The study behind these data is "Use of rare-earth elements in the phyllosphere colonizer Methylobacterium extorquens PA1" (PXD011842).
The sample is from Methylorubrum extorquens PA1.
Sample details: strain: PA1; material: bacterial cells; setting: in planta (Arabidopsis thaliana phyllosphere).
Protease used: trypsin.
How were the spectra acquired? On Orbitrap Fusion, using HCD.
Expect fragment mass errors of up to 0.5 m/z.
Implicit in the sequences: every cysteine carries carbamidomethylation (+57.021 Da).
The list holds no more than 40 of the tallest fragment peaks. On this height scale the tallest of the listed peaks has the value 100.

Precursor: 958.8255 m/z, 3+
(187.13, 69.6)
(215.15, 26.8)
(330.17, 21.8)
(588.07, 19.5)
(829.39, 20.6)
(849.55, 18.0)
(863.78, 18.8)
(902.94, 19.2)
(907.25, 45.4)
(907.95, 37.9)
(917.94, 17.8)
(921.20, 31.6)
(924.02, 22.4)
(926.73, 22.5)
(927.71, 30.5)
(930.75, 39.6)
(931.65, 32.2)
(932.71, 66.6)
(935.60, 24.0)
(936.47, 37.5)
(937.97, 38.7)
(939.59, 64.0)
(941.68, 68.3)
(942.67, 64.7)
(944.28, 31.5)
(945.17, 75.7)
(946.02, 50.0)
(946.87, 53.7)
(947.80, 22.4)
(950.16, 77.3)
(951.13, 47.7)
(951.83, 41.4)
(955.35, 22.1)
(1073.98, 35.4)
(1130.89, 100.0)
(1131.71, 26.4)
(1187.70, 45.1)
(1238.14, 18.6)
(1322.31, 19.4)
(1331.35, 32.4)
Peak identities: y15^2+ (907.25), y18^2+ (1073.98), y19^2+ (1130.89), b2 (215.15), b3 (330.17), a2 (187.13), a9 (935.60)
Interpretation: TLDATLNSFVFELTGSTEEIDRFIR
ID confidence: fairly confident, 90%
Elemental formula: C128H200N32O43
Theoretical neutral mass: 2873.4447 Da
Intensity explained: 21%
From protein: Acetolactate synthase small subunit (ilvN, A0A1S1P219)
Residues the ladder does not order: T1-L2, A4-L6, S8-V10, F11-R25